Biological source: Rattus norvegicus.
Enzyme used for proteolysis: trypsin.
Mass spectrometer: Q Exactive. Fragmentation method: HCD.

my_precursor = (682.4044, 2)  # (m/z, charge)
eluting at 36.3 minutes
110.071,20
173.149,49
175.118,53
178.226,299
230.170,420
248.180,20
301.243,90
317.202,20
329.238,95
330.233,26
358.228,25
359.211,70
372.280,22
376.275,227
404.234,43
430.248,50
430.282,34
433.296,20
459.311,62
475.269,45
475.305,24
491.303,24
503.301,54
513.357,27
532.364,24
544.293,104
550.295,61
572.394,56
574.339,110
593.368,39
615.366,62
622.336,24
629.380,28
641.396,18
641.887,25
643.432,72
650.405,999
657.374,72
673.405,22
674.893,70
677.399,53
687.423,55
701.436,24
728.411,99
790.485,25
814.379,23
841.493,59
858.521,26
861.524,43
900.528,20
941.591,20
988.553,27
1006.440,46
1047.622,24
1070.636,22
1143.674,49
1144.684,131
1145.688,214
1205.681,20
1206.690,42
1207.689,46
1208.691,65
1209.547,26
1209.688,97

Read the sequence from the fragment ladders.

Precursor (2+) at m/z 682.4044: neutral mass 1362.794 Da.

The b ions, taken from the N-terminus, build up from a proton (1.007):
b1 359.211: +358.204 = E with the terminal +229.16
b2 430.248: +71.037 = A
b3 544.293: +114.045 = N
b4 657.374: +113.081 = L/I
b5 728.411: +71.037 = A
b6 841.493: +113.082 = L/I
From the last b ion to the whole peptide (MH+ - H2O): 504.30 = a mass that would fit K(+229.16) + M(+15.99)

Partial sequence: (tmt)-EANLAL[504.30 Da]. Mass does not tell L from I, so L stands for either.

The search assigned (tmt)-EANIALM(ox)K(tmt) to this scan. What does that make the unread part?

Gap 504.30 -> M(ox)K(tmt) (504.293)
Whole peptide: calculated 1362.795 Da, measured 1362.794.

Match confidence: 99%
Peak identities:
- y1 +K(tmt), 376.275
- y7(2+), 503.301
- b1 +(tmt)-E, 359.211
- b2 +A, 430.248
- b3 +N, 544.293
- b4 +I, 657.374
- b5 +A, 728.411
- b6 +L, 841.493
- y2-CH4SO, 459.311
- y3-CH4SO, 572.394
- y4-CH4SO, 643.432
- y7-CH4SO, 941.591
- a4, 629.380
- precursor-CH4SO(2+), 650.405
- precursor-H2O(2+), 673.405
- intact tag, 230.170
Likely co-fragmented peptide: (tmt)-SSVALSVDK(tmt) (2+, m/z 682.41): b2 404.234, y2 491.303, b4 574.339, y4 677.399, b5 687.423, y5 790.485, y6 861.524, b8 988.553, y8 1047.622